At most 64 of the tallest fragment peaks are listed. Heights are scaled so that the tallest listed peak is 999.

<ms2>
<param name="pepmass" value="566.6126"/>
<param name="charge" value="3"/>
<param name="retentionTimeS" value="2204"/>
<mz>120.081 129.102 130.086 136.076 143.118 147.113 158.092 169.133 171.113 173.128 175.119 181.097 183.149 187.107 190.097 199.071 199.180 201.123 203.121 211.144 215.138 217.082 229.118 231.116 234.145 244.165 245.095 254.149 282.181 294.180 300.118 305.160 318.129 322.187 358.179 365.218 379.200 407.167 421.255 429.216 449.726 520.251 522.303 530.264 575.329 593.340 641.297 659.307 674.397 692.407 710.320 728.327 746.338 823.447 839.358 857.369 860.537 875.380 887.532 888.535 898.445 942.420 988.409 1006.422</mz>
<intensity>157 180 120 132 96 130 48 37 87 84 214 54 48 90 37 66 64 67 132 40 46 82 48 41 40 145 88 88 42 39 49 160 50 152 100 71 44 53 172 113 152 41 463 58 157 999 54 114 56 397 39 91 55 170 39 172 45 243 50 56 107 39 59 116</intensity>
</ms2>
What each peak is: [(120.081, "immonium F"), (143.118, "internal VA-28"), (158.092, "y1-17"), (171.113, "internal VA"), (173.128, "internal TV-28"), (175.119, "y1"), (181.097, "b2-64"), (183.149, "internal PL-28"), (199.071, "internal ES-18"), (201.123, "internal TV"), (203.121, "internal MV-28"), (211.144, "internal PL"), (217.082, "internal ES"), (231.116, "internal MV"), (245.095, "b2"), (282.181, "internal PLA"), (294.180, "b3-64"), (300.118, "internal TES-18"), (305.160, "y2-17"), (318.129, "internal TES"), (322.187, "y2"), (358.179, "b3"), (365.218, "b4-64"), (421.255, "y3"), (429.216, "b4"), (522.303, "y4"), (530.264, "b5"), (575.329, "y5-18"), (593.340, "y5"), (641.297, "b6-18"), (659.307, "b6"), (674.397, "y6-18"), (692.407, "y6"), (728.327, "b7-18"), (746.338, "b7"), (823.447, "y7"), (857.369, "b8-18"), (875.380, "b8"), (942.420, "b9-64"), (988.409, "b9-18"), (1006.422, "b9")]
Ranked matches:
1. M[Oxidation]PLATESEMVATVFR (confidence 99%)
Formula: C73H120N18O24S2
Calculated mass: 1696.8164 Da
Intensity explained: 76%
Bonds covered: 13 of 14
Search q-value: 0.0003
Protein: Beta-lactamase domain protein (Cthe_1485, A3DFI5)
Protein positions: 303-317
Taxon: Acetivibrio thermocellus
Measured neutral mass: 1696.816 Da
Order taken from the database: M1-P2

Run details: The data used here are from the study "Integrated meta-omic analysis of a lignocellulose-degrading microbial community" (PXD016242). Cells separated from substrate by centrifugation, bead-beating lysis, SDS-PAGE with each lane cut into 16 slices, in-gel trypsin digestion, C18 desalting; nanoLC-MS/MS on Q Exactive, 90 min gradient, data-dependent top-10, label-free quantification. Sample conditions: organism: SEM1b microbial consortium (Ruminiclostridium thermocellum, Coprothermobacter proteolyticus, Methanothermobacter thermautotrophicus and others); material: cells from culture; medium: spruce cellulose medium; time: 13 h. The digest was prepared with trypsin. Mass spectrometer Q Exactive, fragmentation HCD.